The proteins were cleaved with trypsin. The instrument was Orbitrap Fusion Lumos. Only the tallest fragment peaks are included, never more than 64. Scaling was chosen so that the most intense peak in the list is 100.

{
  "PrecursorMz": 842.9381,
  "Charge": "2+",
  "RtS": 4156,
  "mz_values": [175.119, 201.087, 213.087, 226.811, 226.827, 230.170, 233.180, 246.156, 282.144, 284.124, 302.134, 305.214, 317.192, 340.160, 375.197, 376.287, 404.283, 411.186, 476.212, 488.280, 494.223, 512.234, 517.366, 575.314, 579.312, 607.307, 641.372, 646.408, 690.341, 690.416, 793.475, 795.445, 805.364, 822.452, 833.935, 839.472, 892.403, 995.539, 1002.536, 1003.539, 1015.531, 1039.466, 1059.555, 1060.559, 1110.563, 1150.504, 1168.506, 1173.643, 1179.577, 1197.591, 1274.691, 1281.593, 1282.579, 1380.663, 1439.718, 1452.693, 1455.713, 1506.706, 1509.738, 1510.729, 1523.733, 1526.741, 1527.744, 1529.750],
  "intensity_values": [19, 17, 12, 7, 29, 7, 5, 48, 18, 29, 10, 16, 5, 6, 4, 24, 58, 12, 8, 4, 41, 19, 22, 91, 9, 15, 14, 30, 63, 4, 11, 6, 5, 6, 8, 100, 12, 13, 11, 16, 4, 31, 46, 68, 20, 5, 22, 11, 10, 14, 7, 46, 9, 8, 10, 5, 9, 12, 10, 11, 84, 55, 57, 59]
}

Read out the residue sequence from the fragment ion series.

Charge 2+ and m/z 842.9381 put the neutral mass of the precursor at 1683.862 Da.

From the C-terminus, the y series, with water plus one proton (19.018) as its origin:
y1 175.119: +156.101 = R
y2 246.156: +71.037 = A
y3 375.197: +129.041 = E
y4 488.280: +113.083 = L/I
y5 575.314: +87.034 = S
y6 690.341: +115.027 = D
y7 805.364: +115.023 = D
y8 892.403: +87.039 = S
y9 1039.466: +147.063 = F
y10 1168.506: +129.040 = E
y11 1281.593: +113.087 = L/I
Beyond the last y ion, up to the whole peptide (MH+): 403.28 = V with the terminal +304.21

b ions, from the N-terminus, starting at a proton (1.007):
b1 404.283: +403.276 = V with the terminal +304.21
b2 517.366: +113.083 = L/I
b3 646.408: +129.042 = E
b4 793.475: +147.067 = F
b6 995.539: +202.064 = a mass that would fit A + M, or C + V, or D + S
b7 1110.563: +115.024 = D
b8 1197.591: +87.028 = S
b10 1439.718: +242.127 = a mass that would fit E + L/I
What is left from the last b ion to MH+ less water: 227.14 = a mass that would fit A + R, or L/I + N, or Q + V

The peptide comes out as (tmtpro)-VIEFSDDSIEAR, calculated mass 1683.864 Da. Telling L from I takes more than these masses.

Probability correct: 0.99
Assigned peaks:
* 175.119 = y(1)
* 246.156 = y(2)
* 305.214 = whole tag
* 375.197 = y(3)
* 376.287 = a(1)
* 404.283 = b(1)
* 488.280 = y(4)
* 517.366 = b(2)
* 575.314 = y(5)
* 646.408 = b(3)
* 690.341 = y(6)
* 793.475 = b(4)
* 805.364 = y(7)
* 833.935 = p-H2O²⁺
* 892.403 = y(8)
* 995.539 = b(6)
* 1039.466 = y(9)
* 1110.563 = b(7)
* 1150.504 = y(10)-H2O
* 1168.506 = y(10)
* 1179.577 = b(8)-H2O
* 1197.591 = b(8)
* 1281.593 = y(11)
* 1439.718 = b(10)